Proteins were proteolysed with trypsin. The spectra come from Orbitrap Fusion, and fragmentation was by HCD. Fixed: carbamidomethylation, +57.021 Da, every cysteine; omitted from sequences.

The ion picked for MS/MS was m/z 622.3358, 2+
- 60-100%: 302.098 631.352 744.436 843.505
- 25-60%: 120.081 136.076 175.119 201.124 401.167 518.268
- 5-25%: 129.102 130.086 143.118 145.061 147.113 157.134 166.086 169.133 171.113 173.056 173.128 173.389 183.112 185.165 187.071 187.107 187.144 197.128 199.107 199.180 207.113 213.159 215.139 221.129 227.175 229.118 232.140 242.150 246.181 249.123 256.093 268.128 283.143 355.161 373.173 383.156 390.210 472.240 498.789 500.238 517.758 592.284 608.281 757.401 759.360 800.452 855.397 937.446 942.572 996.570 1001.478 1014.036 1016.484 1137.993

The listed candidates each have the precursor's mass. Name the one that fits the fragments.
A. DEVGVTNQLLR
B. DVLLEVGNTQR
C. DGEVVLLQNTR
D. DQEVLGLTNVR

C, DGEVVLLQNTR.

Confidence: 99%
Fragment ions: 145.061: a2+ | 173.056: b2+ | 175.119: y1+ | 185.165: int(VL-CO) | 187.071: int(GE) | 199.180: int(LL-CO) | 201.124: int(EV-CO) | 213.159: int(VL) | 227.175: int(LL) | 229.118: int(EV) | 242.150: int(LQ) | 302.098: b3+ | 373.173: a4+ | 383.156: b4-H2O+ | 390.210: y3+ | 401.167: b4+ | 472.240: a5+ | 500.238: b5+ | 518.268: y4+ | 631.352: y5+ | 744.436: y6+ | 843.505: y7+ | 942.572: y8+